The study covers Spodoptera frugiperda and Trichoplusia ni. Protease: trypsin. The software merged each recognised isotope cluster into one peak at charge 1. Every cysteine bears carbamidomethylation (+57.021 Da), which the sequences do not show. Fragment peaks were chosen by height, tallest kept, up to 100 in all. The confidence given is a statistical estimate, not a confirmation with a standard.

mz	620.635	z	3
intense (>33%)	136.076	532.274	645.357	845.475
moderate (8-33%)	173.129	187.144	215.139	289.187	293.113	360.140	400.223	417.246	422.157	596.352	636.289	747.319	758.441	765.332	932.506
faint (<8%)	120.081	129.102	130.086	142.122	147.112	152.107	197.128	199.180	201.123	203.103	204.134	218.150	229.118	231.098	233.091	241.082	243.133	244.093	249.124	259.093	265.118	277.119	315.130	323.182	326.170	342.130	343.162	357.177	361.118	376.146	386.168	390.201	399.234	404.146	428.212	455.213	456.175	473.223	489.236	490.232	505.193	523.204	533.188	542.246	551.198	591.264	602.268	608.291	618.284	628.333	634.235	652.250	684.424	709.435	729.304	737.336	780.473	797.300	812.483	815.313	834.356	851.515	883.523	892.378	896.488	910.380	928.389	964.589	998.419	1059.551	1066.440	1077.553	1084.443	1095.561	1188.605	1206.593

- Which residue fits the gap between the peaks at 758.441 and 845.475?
  The step is 87.034; serine (S) has residue mass 87.032 and matches it.

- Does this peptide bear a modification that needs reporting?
  Nope.

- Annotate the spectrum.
  y1-H2O = 129.10 | y1-NH3 = 130.09 | imm. Y = 136.08 | y1 = 147.11 | a2 = 187.14 | b2-H2O = 197.13 | y2-NH3 = 201.12 | int(TE-CO) = 203.10 | b2 = 215.14 | y2 = 218.15 | int(LD) = 229.12 | int(TE) = 231.10 | int(EE-H2O) = 241.08 | int(DQ) = 244.09 | int(EE) = 259.09 | int(EY-CO) = 265.12 | y3 = 289.19 | int(EY) = 293.11 | int(DQA) = 315.13 | y6++ = 323.18 | b3-H2O = 326.17 | int(TEE-H2O) = 342.13 | int(LDQ) = 357.18 | int(TEE) = 360.14 | int(DQAA) = 386.17 | y4-H2O = 399.23 | y4-NH3 = 400.22 | int(EEY-H2O) = 404.15 | y4 = 417.25 | int(EEY) = 422.16 | int(LDQA) = 428.21 | b4-H2O = 455.21 | int(YEY) = 456.18 | b4 = 473.22 | int(TEEY) = 523.20 | y5 = 532.27 | int(EEYE) = 551.20 | a5 = 608.29 | y6-NH3 = 628.33 | b5 = 636.29 | y6 = 645.36 | a6 = 737.34 | b6-H2O = 747.32 | y7 = 758.44 | b6 = 765.33 | y8 = 845.48 | b7-H2O = 910.38 | b7 = 928.39 | y9 = 932.51 | y10-H2O = 1077.55 | b9-H2O = 1084.44 | y10 = 1095.56 | y11-H2O = 1206.59

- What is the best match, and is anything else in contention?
  LTEEYEYSSILDQAAK
Certainty: 0.99